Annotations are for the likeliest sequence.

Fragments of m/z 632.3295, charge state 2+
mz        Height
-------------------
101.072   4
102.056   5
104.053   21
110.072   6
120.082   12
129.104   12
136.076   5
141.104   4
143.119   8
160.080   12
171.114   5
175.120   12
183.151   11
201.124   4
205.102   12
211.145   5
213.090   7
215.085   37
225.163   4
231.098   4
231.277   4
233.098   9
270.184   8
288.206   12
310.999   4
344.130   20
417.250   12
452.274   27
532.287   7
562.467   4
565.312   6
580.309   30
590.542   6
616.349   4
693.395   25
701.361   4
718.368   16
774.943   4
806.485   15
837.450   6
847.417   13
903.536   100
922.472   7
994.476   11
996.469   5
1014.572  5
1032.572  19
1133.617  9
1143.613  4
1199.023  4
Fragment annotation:
* 175.12 = y1
* 532.29 = y5
* 718.37 = y6
* 847.42 = y7
* 994.48 = y8
* 171.11 = b2
* 270.18 = b3
* 417.25 = b4
* 143.12 = a2
* 102.06 = immonium E
* 120.08 = immonium F
Candidates:
1. GLVFEWTANAR: 0.99
Modifications: none | Precursor mass error: +2.9 ppm | Explained intensity: 19% | Bond coverage: 6 of 10 | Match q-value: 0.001 | Measured neutral mass: 1262.644 Da | Residues whose order the peaks leave open: G1-L2, T7-A10

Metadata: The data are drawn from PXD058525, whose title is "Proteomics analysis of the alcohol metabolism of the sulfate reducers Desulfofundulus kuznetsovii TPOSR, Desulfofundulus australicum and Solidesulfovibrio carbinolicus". Digestion: trypsin. Tandem mass spectra were obtained on Orbitrap Exploris 480 by means of HCD fragmentation.